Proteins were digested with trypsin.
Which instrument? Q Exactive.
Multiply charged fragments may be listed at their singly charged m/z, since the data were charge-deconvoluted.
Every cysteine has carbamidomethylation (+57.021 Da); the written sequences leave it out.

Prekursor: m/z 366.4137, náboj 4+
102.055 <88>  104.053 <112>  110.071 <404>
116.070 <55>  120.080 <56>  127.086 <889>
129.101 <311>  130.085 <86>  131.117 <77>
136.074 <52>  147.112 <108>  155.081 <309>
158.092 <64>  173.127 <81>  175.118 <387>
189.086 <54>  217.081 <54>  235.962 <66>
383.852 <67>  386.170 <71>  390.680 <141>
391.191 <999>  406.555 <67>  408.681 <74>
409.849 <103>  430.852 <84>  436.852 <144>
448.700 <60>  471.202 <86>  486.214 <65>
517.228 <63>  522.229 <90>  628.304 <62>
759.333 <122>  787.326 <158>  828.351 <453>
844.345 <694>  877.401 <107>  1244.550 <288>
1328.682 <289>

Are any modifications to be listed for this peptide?
Yes, report oxidation on M7.

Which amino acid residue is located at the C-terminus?
R = arginine.

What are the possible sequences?
GPPNHHM(ox)GPMSER
Estimated probability: 95%
Close rivals: none

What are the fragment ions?
175.118  y1 +R
391.191  y3 +SE
522.229  y4 +M
436.852  y11^3
155.081  b2 +GP
787.326  b7
844.345  b8 +G
471.202  b9^2 +P
158.092  y1-17
1244.550  y11-64
877.401  b9-64
127.086  a2
759.333  a7
189.086  int SE-28
217.081  int SE
486.214  int PNHH
102.055  immonium E
104.053  immonium M
110.071  immonium H

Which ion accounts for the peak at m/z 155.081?
The ion at m/z 155.081 is b2, corresponding to the first 2 residues (GP), charge 1+.